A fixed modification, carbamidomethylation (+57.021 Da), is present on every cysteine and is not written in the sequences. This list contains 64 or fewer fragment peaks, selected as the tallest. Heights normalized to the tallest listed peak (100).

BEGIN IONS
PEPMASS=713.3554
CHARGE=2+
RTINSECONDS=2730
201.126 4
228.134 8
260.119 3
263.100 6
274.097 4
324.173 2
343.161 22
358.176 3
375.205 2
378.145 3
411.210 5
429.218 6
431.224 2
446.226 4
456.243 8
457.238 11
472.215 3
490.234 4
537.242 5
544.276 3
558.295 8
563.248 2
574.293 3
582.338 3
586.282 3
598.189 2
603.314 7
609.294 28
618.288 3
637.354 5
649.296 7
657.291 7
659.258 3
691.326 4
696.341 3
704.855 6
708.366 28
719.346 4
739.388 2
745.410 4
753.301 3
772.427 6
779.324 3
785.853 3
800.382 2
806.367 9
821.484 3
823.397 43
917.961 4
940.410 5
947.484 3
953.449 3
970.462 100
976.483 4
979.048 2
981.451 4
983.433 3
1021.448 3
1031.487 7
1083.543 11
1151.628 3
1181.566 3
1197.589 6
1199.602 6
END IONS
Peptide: DINLFDVYQGNK
Certainty: 99%
Not ruled out: -
Calculated mass: 1424.6936 Da
Share of listed intensity explained: 60%
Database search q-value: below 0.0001
Protein's organism: Flavobacterium johnsoniae
Residues the ladder does not order: D1-I2, Y8-K12
Identified fragments: y8 at 970.462 | y7 at 823.397 | y6 at 708.366 | y5 at 609.294 | b3 at 343.161 | y9 at 1083.543 | y7-NH3 at 806.367 | b4 at 456.243 | IN internal at 228.134 | b5 at 603.314 | FD internal at 263.100 | y10 at 1197.589 | a2 at 201.126 | b5-NH3 at 586.282 | NLF internal at 375.205 | b7-NH3 at 800.382

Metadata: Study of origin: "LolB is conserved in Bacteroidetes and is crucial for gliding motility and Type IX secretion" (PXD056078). Taxon: Flavobacterium johnsoniae. The peptides come from proteins digested with trypsin. The instrument used was timsTOF Pro.